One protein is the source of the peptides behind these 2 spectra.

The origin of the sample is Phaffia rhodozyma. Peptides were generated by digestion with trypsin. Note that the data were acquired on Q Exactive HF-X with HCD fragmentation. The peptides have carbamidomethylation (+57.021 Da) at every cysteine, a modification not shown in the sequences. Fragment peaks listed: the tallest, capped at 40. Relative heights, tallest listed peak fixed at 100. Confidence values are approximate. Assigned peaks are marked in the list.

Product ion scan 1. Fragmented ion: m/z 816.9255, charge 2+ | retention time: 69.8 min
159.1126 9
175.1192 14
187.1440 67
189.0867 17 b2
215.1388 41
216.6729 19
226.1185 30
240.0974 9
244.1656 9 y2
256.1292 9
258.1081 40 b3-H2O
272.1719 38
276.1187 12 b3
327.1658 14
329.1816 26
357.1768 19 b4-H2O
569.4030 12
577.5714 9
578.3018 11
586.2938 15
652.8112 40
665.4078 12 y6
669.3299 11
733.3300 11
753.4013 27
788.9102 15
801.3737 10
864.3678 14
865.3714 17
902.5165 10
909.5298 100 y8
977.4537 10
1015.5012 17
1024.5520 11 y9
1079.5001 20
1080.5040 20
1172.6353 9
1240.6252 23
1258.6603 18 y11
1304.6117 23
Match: STSVSFDPFPRPAPK 99%
Probably co-isolated: TINPQTLMM(ox)GQEPR (2+, m/z 816.40): y1 175.12, b2 215.14, y2 272.17, b3 329.18, y5 586.29, y6 733.33, y7 864.37, y8 977.45

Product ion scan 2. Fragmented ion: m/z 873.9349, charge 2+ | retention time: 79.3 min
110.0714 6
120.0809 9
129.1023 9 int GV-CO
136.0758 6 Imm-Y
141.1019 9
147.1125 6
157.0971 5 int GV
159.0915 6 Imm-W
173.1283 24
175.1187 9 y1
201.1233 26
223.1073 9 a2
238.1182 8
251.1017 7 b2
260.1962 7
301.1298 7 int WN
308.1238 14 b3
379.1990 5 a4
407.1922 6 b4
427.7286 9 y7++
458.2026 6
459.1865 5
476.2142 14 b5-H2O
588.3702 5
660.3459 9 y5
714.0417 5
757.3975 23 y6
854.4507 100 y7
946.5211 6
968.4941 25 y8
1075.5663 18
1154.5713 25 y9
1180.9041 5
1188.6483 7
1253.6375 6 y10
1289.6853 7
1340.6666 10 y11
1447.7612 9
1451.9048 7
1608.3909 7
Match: SYGVSVWNPPPPQYR 99%

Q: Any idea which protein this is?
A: Uncharacterized protein CLU1/cluA/TIF31 involved in mitochondrial morphology/distribution, also found associated with eIF-3 (A0A0F7SHE6).